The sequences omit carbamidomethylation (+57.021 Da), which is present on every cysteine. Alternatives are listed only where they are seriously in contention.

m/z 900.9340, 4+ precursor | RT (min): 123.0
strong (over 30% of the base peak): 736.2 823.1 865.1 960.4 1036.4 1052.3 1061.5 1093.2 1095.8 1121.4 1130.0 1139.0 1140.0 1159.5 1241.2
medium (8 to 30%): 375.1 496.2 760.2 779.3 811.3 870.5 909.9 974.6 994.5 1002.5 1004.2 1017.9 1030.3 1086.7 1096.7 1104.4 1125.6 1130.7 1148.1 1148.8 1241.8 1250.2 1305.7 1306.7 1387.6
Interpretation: DPIGITTLYQGFSSDSPDTAYFASELKALHPVC (confidence 90%)
PTMs: only the fixed ones; Mass error: -1.7 ppm; Intensity explained: 24%; Bond coverage: 11 of 32; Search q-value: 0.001; From protein: Probable asparagine synthetase [glutamine-hydrolyzing] (asn1, P78753); Taxon: Schizosaccharomyces pombe; Measured neutral mass: 3599.707 Da; Residues whose order the peaks leave open: D1-I5, T7-L8, D15-S16, P17-H30, P31-C33
Marked peaks: 375.1 -> y3, 496.2 -> b5, 811.3 -> b8, 960.4 -> y17++, 974.6 -> b9, 994.5 -> y18-H2O++, 1002.5 -> y27+++, 1061.5 -> y19++, 1104.4 -> y20++, 1148.1 -> y21++, 1159.5 -> b11, 1250.2 -> y23++

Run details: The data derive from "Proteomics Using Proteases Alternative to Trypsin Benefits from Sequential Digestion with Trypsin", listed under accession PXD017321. Taxonomy: Schizosaccharomyces pombe OY26. Sample conditions: strain: oy26; material: whole cell lysate; extract: in-gel digest with AspN. Proteolysis was carried out with Asp-N. For these measurements the instrument was LTQ Orbitrap Elite and fragmentation was done by CID. Fragments were measured at unit resolution, so match them within 0.5 m/z.